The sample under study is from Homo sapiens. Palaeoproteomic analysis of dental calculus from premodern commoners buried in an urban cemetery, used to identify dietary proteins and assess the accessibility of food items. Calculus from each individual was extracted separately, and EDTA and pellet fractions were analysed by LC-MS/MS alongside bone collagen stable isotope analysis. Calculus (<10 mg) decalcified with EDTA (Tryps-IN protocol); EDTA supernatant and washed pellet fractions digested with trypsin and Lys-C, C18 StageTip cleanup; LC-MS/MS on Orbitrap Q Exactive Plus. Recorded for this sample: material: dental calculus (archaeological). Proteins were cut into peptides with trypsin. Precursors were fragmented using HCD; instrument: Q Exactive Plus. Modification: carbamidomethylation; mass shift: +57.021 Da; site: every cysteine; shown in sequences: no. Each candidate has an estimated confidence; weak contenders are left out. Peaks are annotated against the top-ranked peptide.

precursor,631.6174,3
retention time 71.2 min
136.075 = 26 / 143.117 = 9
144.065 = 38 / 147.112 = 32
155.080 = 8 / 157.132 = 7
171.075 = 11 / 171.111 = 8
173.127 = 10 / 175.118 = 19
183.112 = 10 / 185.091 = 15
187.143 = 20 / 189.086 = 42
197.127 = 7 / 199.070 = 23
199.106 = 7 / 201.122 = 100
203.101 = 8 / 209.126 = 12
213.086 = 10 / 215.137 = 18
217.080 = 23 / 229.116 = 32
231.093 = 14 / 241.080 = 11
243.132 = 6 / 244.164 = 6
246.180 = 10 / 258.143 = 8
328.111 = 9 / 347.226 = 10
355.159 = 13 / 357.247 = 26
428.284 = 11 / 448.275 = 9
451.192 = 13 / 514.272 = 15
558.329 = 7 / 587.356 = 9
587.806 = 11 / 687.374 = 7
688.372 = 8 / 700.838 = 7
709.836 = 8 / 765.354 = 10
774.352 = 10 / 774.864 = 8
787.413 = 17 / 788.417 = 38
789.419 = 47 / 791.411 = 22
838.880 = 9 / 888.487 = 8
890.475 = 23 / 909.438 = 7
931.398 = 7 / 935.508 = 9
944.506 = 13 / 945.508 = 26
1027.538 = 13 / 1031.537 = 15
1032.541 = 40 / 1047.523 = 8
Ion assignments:
* 147.112 = y1
* 246.180 = y2
* 347.226 = y3
* 448.275 = y4
* 791.411 = y7
* 890.475 = y8
* 1027.538 = y9
* 514.272 = y9(2+)
* 587.806 = y10(2+)
* 709.836 = y12(2+)
* 774.352 = y13(2+)
* 838.880 = y14(2+)
* 217.080 = b2
* 700.838 = y12-H2O(2+)
* 765.354 = y13-H2O(2+)
* 199.070 = b2-H2O
* 328.111 = b3-H2O
* 189.086 = a2
Assignment: DTEEEDFHVDQ[Deamidated]VTTVK [fairly high]
Modified residues: deamidation on Q11
Elemental formula: C80H121N19O34
Theoretical neutral mass: 1891.8323 Da
Bonds covered: 11 of 15
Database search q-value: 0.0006
From protein: Alpha-1-antitrypsin (SERPINA1, P01009)
Location: 226-241
Species: Homo sapiens
Order taken from the database: D1-T2, E5-D6, D10-V12